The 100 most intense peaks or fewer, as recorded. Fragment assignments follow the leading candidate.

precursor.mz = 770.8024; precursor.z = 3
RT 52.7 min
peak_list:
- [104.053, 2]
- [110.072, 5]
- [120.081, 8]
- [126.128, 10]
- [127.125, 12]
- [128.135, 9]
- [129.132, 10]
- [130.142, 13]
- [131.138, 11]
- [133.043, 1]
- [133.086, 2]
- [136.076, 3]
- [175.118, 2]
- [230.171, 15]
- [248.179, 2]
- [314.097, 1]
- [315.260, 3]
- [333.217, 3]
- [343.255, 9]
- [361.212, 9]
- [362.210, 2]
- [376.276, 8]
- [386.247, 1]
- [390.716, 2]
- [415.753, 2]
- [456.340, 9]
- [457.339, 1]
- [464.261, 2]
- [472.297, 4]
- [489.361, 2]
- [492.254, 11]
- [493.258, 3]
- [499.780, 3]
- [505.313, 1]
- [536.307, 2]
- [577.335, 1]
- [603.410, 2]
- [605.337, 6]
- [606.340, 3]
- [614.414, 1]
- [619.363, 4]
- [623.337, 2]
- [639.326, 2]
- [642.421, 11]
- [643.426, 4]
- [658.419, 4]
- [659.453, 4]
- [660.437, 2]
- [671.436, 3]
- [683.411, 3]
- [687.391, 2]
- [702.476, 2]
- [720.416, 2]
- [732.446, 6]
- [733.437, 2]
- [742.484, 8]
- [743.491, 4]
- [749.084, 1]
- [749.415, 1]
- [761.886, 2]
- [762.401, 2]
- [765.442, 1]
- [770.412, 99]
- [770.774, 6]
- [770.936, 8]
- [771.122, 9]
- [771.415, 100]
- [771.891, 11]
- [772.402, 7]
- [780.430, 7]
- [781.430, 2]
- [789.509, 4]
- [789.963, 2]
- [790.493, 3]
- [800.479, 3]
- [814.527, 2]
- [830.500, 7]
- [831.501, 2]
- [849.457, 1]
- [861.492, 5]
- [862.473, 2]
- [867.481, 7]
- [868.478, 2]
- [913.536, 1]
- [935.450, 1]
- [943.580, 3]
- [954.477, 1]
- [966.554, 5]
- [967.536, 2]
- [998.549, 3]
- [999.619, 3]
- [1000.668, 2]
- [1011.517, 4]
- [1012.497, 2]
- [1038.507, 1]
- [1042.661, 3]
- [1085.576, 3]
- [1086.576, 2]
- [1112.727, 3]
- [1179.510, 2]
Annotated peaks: 376.28 y1; 505.31 y2; 619.36 y3; 732.45 y4; 861.49 y5; 998.55 y6; 499.78 y6 2+; 1085.58 y7; 343.26 b1; 603.41 b3; 702.48 b4; 789.51 b5; 1112.73 b8; 315.26 a1; 110.07 Imm-H; 120.08 Imm-F; 230.17 whole tag; 126.13 tag reporter; 127.13 tag reporter; 128.14 tag reporter; 129.13 tag reporter; 130.14 tag reporter; 131.14 tag reporter; 1086.58 y7 isotope
Peptide call: [+229.1629]-LFLVSPLIISHEINEK[+229.1629]
P(correct): 0.95
Also possible: none
Modifications: a TMT 6/10/11-plex tag on the N-terminus and a TMT 6/10/11-plex tag on K16
Precursor error: +3.9 ppm
Share of listed intensity explained: 25%
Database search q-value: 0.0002
Protein match: G protein-activated inward rectifier potassium channel 4 (Kcnj5, P48548)
Species: Rattus norvegicus
Order taken from the database: F2-L3, P6-I8

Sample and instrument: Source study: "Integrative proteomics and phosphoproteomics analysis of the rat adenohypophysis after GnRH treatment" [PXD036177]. Organism: Rattus norvegicus. Recorded for this sample: material: adenohypophysis; multiplexed conditions: negative control and GnRH (gonadorelin) treated. Digestion enzyme: trypsin. Acquired on Q Exactive HF with HCD.